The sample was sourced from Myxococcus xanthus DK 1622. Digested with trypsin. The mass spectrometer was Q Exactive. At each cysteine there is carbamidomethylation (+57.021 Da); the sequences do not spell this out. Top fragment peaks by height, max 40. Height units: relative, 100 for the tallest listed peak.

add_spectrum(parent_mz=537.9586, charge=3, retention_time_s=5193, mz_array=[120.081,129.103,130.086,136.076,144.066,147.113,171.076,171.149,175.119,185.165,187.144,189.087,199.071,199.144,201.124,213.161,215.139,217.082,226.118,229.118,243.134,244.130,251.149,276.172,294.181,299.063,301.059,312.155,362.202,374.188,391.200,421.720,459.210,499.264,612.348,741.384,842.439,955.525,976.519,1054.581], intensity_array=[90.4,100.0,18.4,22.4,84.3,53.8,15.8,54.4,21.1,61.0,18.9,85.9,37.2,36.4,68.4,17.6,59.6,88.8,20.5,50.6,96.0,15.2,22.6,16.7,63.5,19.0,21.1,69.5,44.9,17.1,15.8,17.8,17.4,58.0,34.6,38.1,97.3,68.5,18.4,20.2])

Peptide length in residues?
It contains 15 residues.

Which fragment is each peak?
- 147.113: y1 +K
- 362.202: y4 +AGS
- 499.264: y5 +H
- 612.348: y6 +L
- 741.384: y7 +E
- 842.439: y8 +T
- 421.720: y8^2
- 955.525: y9 +L
- 1054.581: y10 +V
- 217.082: b2 +DT
- 459.210: b4 +LE
- 129.103: y1-18
- 130.086: y1-17
- 199.071: b2-18
- 312.155: b3-18
- 189.087: a2
- 171.149: int(VV-28)
- 185.165: int(VL-28)
- 187.144: int(TL-28)
- 199.144: int(VV)
- 201.124: int(EV-28)
- 213.161: int(VL)
- 215.139: int(TL)
- 229.118: int(EV)
- 243.134: int(LE)
- 251.149: int(LH)

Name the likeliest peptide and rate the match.
DTLEVVLTELHAGSK - very strong, 99%

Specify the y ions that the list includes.
y1, y4, y5, y6, y7, y8, y9 and y10.

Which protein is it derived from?
DNA gyrase subunit B (gyrB, O33367), residues 102 to 116.

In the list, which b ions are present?
b2 and b4.

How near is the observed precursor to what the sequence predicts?
Referenced to the computed m/z of 537.9578, the error is +1.5 ppm.